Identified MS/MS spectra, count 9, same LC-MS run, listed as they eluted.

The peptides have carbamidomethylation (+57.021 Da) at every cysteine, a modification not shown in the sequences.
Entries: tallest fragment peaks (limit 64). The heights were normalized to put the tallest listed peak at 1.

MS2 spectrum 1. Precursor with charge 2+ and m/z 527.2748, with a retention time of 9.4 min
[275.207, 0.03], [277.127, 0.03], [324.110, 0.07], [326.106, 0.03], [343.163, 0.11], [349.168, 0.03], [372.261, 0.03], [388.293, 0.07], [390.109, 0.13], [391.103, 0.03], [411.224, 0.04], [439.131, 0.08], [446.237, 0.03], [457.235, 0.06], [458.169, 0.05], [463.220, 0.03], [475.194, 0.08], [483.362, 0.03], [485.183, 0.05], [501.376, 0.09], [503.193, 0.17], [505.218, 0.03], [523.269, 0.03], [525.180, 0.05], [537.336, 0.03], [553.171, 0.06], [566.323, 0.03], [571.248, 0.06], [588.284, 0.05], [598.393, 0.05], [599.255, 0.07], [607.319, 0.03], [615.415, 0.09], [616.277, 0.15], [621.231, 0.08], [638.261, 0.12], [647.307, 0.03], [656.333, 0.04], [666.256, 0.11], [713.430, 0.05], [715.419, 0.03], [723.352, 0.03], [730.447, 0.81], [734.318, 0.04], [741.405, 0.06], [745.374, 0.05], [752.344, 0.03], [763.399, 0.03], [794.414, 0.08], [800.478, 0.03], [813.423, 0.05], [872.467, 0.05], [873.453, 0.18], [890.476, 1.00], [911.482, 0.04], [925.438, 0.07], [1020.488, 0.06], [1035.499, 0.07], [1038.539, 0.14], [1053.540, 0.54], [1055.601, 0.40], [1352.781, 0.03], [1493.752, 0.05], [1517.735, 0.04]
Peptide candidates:
1. YCDNLLKK, probability 99%
Molecular formula: C46H76N12O14S | Precursor mass error: +2.4 ppm | Bond coverage: 6 of 7 | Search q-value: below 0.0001 | Species: Mus musculus
Interpreted peaks: 275.207: y2, 388.293: y3, 501.376: y4, 615.415: y5, 730.447: y6, 890.476: y7, 439.131: b3, 553.171: b4, 666.256: b5, 483.362: y4-H2O, 598.393: y5-NH3, 872.467: y7-H2O, 873.453: y7-NH3, 525.180: a4, 638.261: a5, 1053.540: prec, 343.163: int DNL, 390.109: int CDN, 503.193: int CDNL

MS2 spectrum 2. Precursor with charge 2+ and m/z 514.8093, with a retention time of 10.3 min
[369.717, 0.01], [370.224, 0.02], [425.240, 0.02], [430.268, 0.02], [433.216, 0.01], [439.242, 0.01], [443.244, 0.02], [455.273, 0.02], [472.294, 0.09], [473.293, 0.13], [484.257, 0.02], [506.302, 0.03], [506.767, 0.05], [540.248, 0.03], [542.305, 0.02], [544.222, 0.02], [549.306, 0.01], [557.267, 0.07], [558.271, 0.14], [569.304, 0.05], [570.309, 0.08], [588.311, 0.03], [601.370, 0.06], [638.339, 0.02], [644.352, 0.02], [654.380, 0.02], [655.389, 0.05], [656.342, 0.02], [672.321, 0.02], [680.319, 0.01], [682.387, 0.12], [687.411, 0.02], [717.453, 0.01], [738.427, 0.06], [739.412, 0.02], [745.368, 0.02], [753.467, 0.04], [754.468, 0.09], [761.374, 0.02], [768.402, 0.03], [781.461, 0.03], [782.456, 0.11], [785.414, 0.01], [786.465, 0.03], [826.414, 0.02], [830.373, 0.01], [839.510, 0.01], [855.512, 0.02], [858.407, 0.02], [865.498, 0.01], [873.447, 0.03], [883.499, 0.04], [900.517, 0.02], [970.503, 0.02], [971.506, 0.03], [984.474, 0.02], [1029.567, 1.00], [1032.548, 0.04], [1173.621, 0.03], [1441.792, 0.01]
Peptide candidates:
1. SRVPELVTK, probability 90%
Molecular formula: C45H81N13O14 | Precursor mass error: +1.4 ppm | Bond coverage: 3 of 8 | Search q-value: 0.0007 | Species: Mus musculus
Interpreted peaks: 569.304: b5, 682.387: b6, 781.461: b7, 753.467: a7, 506.302: prec-NH3++

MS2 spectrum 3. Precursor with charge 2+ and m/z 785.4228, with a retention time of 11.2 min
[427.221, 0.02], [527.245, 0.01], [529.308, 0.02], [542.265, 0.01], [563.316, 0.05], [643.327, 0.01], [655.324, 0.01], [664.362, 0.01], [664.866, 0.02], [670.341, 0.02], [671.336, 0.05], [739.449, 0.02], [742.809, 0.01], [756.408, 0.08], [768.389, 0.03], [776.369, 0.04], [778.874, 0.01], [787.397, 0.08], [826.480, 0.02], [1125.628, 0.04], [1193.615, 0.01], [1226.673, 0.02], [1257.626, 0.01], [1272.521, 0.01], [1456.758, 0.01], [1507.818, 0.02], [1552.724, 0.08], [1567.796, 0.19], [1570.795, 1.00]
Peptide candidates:
1. LETTPTTSPLPERK, probability 90%
Molecular formula: C68H116N18O24 | Precursor mass error: -6.3 ppm | Bond coverage: 8 of 13 | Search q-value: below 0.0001 | Species: Mus musculus
Interpreted peaks: 529.308: y4, 739.449: y6, 826.480: y7, 1125.628: y10, 563.316: y10++, 1226.673: y11, 664.362: y12++, 1456.758: y13, 643.327: b6, 427.221: b4-H2O

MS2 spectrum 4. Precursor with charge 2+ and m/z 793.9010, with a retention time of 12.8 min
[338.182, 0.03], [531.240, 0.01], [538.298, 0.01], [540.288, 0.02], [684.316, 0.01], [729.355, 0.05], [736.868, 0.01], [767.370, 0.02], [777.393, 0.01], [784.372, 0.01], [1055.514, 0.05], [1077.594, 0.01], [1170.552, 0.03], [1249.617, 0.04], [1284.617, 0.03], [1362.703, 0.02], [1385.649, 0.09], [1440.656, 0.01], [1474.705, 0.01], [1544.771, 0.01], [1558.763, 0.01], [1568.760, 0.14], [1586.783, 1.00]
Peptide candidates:
1. HSLPSQAVNDSYLR, probability 90%
Molecular formula: C68H107N21O23 | Precursor mass error: +1.6 ppm | Bond coverage: 4 of 13 | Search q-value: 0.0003 | Species: Mus musculus
Interpreted peaks: 538.298: y4, 767.370: y6, 1249.617: y11, 1362.703: y12, 338.182: b3, 1586.783: prec

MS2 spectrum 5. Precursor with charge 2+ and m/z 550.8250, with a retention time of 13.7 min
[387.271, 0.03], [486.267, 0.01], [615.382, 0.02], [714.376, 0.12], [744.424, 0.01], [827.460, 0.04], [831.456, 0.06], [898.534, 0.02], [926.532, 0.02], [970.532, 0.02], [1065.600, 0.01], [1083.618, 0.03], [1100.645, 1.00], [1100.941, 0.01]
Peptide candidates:
1. LRSELDIVR, probability 99%
Molecular formula: C47H85N15O15 | Precursor mass error: +0.4 ppm | Bond coverage: 6 of 8 | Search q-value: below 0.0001 | Species: Mus musculus
Interpreted peaks: 387.271: y3, 615.382: y5, 744.424: y6, 831.456: y7, 486.267: b4, 714.376: b6, 827.460: b7, 926.532: b8, 970.532: y8-NH3, 898.534: a8, 1100.645: prec

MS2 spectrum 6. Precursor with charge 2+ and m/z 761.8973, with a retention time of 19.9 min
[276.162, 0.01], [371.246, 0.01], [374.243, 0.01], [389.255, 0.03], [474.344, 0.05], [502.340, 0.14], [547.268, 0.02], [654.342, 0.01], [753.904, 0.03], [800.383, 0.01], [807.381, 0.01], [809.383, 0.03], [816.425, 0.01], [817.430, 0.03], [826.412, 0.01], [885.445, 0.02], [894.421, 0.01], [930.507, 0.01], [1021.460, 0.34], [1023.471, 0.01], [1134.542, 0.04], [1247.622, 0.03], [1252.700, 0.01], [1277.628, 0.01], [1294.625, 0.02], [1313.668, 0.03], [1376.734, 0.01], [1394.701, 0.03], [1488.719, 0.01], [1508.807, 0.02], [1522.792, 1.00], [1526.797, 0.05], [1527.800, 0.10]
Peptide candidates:
1. KFLIPDYNDEIR, probability 90%
Molecular formula: C70H107N17O21 | Precursor mass error: -1.8 ppm | Bond coverage: 5 of 11 | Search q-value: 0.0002 | Species: Mus musculus
Interpreted peaks: 809.383: y6, 1021.460: y8, 1134.542: y9, 1247.622: y10, 1394.701: y11, 389.255: b3, 502.340: b4, 371.246: b3-H2O, 474.344: a4, 1522.792: prec, 374.243: int FLI

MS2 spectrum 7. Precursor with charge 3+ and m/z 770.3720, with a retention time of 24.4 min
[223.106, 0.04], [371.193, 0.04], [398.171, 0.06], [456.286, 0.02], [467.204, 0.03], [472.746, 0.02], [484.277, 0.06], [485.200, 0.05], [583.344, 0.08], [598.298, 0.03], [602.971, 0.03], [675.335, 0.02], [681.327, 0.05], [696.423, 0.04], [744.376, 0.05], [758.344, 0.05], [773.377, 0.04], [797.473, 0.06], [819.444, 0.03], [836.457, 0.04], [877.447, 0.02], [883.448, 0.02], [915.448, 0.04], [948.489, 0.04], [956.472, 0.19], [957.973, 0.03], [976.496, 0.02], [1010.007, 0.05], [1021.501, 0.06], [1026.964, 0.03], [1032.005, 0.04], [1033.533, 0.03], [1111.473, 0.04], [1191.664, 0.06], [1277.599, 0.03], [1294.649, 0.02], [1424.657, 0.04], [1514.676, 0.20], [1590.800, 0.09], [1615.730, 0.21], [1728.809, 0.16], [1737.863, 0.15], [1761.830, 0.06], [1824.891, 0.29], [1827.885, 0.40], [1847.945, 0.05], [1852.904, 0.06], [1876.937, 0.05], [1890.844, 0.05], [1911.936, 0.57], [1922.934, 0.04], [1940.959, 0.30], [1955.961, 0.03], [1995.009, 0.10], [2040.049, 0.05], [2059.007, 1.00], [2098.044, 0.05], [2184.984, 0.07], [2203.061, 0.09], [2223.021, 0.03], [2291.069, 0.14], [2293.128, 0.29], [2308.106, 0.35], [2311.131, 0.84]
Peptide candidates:
1. SYFSSFTDDIISQPM[Oxidation]LKGEK, probability 90%
Molecular formula: C103H157N23O35S | Precursor mass error: +0.4 ppm | Bond coverage: 6 of 19 | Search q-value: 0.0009
Interpreted peaks: 1033.533: y9, 1590.800: y14, 1737.863: y15, 1824.891: y16, 1911.936: y17, 956.472: y17++, 2059.007: y18, 398.171: b3, 485.200: b4, 1847.945: y17-CH4SO, 1995.009: y18-CH4SO, 1021.501: y18-NH3++, 223.106: a2

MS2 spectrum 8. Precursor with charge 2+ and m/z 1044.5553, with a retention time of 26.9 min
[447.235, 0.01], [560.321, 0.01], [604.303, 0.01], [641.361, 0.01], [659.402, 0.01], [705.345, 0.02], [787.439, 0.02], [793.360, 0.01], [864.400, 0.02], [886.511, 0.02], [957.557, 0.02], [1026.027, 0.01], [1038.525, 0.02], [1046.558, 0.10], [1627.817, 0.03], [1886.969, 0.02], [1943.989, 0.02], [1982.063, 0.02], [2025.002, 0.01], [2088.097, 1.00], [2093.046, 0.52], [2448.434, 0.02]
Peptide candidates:
1. VTFLCGDAGPLAVGAVIYHK, probability 90%
Molecular formula: C96H150N24O26S | Precursor mass error: +4.1 ppm | Bond coverage: 8 of 19 | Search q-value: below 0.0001 | Species: Mus musculus
Interpreted peaks: 447.235: y3, 560.321: y4, 787.439: y7, 886.511: y8, 957.557: y9, 1627.817: y16, 793.360: b7, 864.400: b8, 2088.097: prec

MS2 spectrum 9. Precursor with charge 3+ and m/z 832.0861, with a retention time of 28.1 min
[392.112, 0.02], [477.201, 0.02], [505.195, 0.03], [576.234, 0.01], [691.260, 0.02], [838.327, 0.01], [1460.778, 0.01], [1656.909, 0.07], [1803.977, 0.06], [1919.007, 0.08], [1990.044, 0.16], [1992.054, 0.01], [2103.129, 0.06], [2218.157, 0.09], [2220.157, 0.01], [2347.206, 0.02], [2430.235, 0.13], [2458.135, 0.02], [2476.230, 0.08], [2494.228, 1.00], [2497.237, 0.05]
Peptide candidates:
1. M[Oxidation]EDIADFPVRPSDVWIVTYPK, probability 90%
Molecular formula: C115H172N26O34S | Precursor mass error: +4.6 ppm | Bond coverage: 8 of 20 | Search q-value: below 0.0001 | Species: Mus musculus
Interpreted peaks: 1460.778: y12, 1656.909: y14, 1803.977: y15, 1919.007: y16, 1990.044: y17, 2103.129: y18, 2218.157: y19, 2347.206: y20, 392.112: b3, 505.195: b4, 576.234: b5, 691.260: b6, 838.327: b7, 477.201: a4, 2494.228: prec

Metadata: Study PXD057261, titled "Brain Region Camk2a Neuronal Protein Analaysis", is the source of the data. The sample is from Mus musculus. Conditions of this sample: extract: BONCAT-labelled protein enrichment (DBCO beads). The peptides come from proteins digested with trypsin. Instrument | timsTOF Pro.